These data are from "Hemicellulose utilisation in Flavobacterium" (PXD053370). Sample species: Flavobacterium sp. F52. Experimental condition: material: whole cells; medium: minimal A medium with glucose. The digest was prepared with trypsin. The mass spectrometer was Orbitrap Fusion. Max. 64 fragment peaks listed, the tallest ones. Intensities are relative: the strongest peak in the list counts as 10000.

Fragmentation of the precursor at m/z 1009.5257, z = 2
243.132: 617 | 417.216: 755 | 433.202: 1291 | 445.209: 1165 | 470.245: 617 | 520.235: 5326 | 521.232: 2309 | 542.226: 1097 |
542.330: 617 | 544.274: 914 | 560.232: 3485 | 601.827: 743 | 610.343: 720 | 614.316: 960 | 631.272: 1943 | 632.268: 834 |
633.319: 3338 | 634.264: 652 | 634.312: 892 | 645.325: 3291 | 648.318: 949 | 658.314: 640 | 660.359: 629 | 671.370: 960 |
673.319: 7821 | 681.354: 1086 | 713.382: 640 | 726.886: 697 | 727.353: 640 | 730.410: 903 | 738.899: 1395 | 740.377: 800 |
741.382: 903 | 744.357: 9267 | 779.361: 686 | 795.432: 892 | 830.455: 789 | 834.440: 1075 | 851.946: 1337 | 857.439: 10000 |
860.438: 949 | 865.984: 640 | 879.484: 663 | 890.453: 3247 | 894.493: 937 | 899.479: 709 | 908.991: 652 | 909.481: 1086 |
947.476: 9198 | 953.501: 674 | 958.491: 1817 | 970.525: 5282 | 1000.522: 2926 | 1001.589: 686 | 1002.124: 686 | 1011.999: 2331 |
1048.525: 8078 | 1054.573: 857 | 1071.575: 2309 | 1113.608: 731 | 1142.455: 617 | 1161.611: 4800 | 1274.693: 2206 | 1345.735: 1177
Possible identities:
1. AMLEDIAILTGGTVISEER	99%
Modifications: none | Formula: C86H148N22O31S | Theoretical neutral mass: 2017.0402 Da | Mass error: -1.6 ppm | Bond coverage: 12 of 18 | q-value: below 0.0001 | Neutral mass: 2017.037 Da | Residues the ladder does not order: A1-L3, G12-V14, E17-R19
Labelled peaks:
243.132 → int. LE
417.216 → a4
433.202 → y3
445.209 → b4
520.235 → y4
542.226 → b5-H2O
560.232 → b5
633.319 → y5
645.325 → a6
673.319 → b6
744.357 → b7
851.946 → y16++
857.439 → b8
890.453 → y8
899.479 → y17-H2O++
947.476 → y9
970.525 → b9
1000.522 → p-H2O++
1048.525 → y10
1071.575 → b10
1161.611 → y11
1274.693 → y12
1345.735 → y13